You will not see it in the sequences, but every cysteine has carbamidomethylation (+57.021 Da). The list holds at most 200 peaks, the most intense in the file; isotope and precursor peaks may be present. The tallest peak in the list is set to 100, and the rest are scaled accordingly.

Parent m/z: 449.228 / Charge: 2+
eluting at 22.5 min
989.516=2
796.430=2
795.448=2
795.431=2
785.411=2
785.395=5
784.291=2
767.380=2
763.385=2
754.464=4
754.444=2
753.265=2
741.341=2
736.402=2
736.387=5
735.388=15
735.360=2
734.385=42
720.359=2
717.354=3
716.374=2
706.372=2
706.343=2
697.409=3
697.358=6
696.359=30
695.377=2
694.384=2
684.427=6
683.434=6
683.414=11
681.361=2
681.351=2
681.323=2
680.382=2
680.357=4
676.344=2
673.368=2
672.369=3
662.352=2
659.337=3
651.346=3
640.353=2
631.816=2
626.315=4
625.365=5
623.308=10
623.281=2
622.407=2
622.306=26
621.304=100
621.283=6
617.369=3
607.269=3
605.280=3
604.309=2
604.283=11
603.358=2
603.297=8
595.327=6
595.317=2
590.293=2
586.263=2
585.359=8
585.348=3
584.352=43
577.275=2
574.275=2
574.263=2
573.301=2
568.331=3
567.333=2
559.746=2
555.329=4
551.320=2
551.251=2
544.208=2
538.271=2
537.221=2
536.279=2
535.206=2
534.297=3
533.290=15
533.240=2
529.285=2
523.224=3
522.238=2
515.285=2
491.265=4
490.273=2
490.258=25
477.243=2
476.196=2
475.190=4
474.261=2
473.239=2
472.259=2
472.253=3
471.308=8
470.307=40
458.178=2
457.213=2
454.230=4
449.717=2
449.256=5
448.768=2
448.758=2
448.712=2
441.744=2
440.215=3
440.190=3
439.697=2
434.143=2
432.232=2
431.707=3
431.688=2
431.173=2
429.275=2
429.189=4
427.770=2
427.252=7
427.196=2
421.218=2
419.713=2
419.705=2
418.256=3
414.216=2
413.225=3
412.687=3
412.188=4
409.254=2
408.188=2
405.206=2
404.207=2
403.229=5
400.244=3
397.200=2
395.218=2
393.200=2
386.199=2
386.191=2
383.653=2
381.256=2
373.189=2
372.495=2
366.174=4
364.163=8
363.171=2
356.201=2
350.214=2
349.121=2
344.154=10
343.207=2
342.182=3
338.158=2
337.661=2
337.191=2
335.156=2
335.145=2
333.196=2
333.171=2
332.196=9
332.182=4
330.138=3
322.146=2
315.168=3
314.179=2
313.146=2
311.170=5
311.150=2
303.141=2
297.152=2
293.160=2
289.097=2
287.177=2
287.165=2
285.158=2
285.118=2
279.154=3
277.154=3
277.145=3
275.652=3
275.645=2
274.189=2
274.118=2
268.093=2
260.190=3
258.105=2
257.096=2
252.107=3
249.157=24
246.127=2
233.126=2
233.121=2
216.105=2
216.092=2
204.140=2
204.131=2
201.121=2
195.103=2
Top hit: YLMSAGQK [99%]
Modifications: none; Chemical formula: C39H64N10O12S; Share of listed intensity explained: 37%; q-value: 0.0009; From protein: Phospholipase D-like domain-containing protein (NEF87_000212, A0ABY6HNF3); Protein's organism: Candidatus Lokiarchaeum; Measured neutral mass: 896.441 Da
Peak identities:
332.196 → y3+
403.229 → y4+
490.258 → y5+
621.304 → y6+
311.150 → y6++
734.385 → y7+
277.154 → b2+
408.188 → b3+
623.281 → b6+
314.179 → y3-H2O+
315.168 → y3-NH3+
386.199 → y4-NH3+
472.253 → y5-H2O+
473.239 → y5-NH3+
603.297 → y6-H2O+
604.283 → y6-NH3+
716.374 → y7-H2O+
717.354 → y7-NH3+
249.157 → a2+
440.215 → precursor-H2O++
344.154 → int SAGQ
333.196 → y3+ M+1
491.265 → y5+ M+1
622.306 → y6+ M+1
623.308 → y6+ M+2
735.388 → y7+ M+1
736.387 → y7+ M+2

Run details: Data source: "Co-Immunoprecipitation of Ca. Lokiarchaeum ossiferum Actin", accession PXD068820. The sample was sourced from Candidatus Lokiarchaeum ossiferum. For digestion, trypsin was used. Tandem mass spectra were obtained on timsTOF HT.